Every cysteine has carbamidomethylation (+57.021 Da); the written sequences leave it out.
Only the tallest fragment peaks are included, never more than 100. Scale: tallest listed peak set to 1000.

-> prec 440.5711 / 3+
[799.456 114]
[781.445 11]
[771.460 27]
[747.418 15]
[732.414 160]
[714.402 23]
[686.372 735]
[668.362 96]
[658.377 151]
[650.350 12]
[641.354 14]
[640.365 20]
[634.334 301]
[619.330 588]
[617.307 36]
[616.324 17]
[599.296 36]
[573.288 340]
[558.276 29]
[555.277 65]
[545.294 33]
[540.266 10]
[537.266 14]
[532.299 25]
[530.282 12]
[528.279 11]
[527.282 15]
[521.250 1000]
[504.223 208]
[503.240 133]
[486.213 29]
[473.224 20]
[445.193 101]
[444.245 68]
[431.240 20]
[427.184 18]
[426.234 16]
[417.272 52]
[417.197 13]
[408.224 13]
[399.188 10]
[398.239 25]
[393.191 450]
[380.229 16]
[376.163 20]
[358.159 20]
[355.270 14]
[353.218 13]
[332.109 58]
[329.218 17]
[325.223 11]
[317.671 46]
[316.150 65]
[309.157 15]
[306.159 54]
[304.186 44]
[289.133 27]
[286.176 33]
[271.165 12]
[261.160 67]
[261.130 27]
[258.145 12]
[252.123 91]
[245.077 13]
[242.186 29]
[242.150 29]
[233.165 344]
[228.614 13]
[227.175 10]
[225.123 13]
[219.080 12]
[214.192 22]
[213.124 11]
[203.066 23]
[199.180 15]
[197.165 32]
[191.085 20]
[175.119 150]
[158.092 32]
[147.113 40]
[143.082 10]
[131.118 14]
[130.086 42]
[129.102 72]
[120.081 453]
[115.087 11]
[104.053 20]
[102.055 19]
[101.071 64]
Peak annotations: y1 at 175.119, y2 at 306.159, y3 at 393.191, y4 at 521.250, y4++ at 261.130, y5 at 634.334, y5++ at 317.671, y6 at 747.418, b2 at 242.186, b3 at 329.218, b4 at 444.245, b5 at 573.288, b6 at 686.372, b7 at 799.456, y1-NH3 at 158.092, y2-NH3 at 289.133, y3-NH3 at 376.163, y4-H2O at 503.240, y4-NH3 at 504.223, y4-H2O++ at 252.123, y5-H2O at 616.324, y5-NH3 at 617.307, y5-NH3++ at 309.157, b4-H2O at 426.234, b5-H2O at 555.277, b6-H2O at 668.362, b7-H2O at 781.445, a2 at 214.192, a5 at 545.294, a6 at 658.377, a7 at 771.460, internal SM-CO at 191.085, internal LL-CO at 199.180, internal SD at 203.066, internal SM at 219.080, internal LL at 227.175, internal LQ at 242.150, internal DE at 245.077, internal LSD at 316.150, internal SDE at 332.109, internal DEL at 358.159, internal LSDE at 445.193, imm. Q at 101.071, imm. E at 102.055, imm. M at 104.053
Call: KLSDELLQSMR (prob. 99%)
Formula: C55H98N16O19S
Theoretical neutral mass: 1318.6915 Da
Error: -0.0 ppm
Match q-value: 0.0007
From protein: Chromosome condensation protein dpy-27 (dpy-27, P48996)
Location: 493-503
Organism: Caenorhabditis elegans
Neutral mass: 1318.691 Da
Stretches of unproven order: K1-L2

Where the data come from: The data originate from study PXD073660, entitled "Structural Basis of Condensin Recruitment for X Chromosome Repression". The sample analysed here came from Caenorhabditis elegans. Peptides were produced with trypsin as the protease. Acquired on Orbitrap Ascend.